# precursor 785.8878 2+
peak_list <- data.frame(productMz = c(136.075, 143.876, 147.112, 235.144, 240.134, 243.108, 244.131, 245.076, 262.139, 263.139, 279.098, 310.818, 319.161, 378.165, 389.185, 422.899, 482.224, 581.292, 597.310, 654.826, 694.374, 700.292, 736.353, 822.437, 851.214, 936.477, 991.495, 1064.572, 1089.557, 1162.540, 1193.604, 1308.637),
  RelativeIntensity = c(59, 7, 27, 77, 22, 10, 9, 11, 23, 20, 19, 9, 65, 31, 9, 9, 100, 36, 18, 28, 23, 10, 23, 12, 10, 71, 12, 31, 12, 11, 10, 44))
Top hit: VYDEKNQIVYGDK
Chance of being right: 0.99
PTMs: none
Molecular formula: C70H107N17O24
Calculated mass: 1569.7675 Da
Mass error: -4.1 ppm
Intensity explained: 88%
Source protein: histidine kinase (Fjoh_4292, A5FBX3)
Position in protein: 82-94
Organism: Flavobacterium johnsoniae
Observed mass: 1569.761 Da
Residues the ladder does not order: none
What each peak is: imm(Y) at 136.075 | y1 at 147.112 | a2 at 235.144 | int(NQ) at 243.108 | y2-H2O at 244.131 | int(DE) at 245.076 | y2 at 262.139 | b2 at 263.139 | int(YD) at 279.098 | y3 at 319.161 | b3 at 378.165 | y4 at 482.224 | y5 at 581.292 | y10^2 at 597.310 | y11^2 at 654.826 | y6 at 694.374 | y12^2 at 736.353 | y7 at 822.437 | y8 at 936.477 | y9 at 1064.572 | b9 at 1089.557 | y10 at 1193.604 | y11 at 1308.637

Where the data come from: The sample material stems from Flavobacterium johnsoniae UW101. Conditions of this sample: strain: UW101; extract: SDS-PAGE gel bands, trypsin digest. The protein sample was treated with trypsin for digestion. Acquisition instrument: Orbitrap Fusion Lumos.